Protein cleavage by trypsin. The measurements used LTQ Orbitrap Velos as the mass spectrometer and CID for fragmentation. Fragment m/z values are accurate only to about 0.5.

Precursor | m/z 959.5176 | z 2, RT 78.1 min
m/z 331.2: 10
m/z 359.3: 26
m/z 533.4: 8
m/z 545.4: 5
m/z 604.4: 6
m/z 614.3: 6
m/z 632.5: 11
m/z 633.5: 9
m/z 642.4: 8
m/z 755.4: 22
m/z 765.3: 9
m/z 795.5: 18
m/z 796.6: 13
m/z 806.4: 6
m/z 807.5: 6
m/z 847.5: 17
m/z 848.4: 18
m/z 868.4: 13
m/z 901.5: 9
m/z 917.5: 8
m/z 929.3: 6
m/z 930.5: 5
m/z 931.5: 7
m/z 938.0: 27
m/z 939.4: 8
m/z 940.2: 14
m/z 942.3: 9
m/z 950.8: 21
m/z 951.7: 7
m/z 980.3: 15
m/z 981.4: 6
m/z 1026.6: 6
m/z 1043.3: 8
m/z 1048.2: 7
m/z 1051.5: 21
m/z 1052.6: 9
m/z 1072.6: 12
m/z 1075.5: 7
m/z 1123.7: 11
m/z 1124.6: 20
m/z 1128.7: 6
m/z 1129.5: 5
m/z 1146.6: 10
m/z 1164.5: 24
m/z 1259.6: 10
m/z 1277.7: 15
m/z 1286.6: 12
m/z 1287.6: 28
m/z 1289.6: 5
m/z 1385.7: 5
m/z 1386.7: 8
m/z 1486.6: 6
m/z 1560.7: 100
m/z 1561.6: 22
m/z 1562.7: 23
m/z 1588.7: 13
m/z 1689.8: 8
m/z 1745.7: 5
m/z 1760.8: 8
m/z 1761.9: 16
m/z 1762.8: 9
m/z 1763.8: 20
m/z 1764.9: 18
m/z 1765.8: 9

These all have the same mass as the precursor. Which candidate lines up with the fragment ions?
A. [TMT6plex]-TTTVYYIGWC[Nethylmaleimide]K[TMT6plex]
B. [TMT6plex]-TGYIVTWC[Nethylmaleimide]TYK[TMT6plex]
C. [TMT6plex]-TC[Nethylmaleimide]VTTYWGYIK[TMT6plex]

Chosen: A ([TMT6plex]-TTTVYYIGWC[Nethylmaleimide]K[TMT6plex]). Count the b and y ions that match: 11 for A, 2 for B and 1 for C.

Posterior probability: 99%
Interpreted peaks: 331.2 b1; 359.3 y1-NH3; 533.4 b3; 614.3 b4-H2O; 632.5 b4; 795.5 b5; 847.5 y4; 930.5 a6; 950.8 parent-H2O 2+; 1123.7 y6; 1128.7 b8; 1129.5 b8 M+1; 1286.6 y7; 1385.7 y8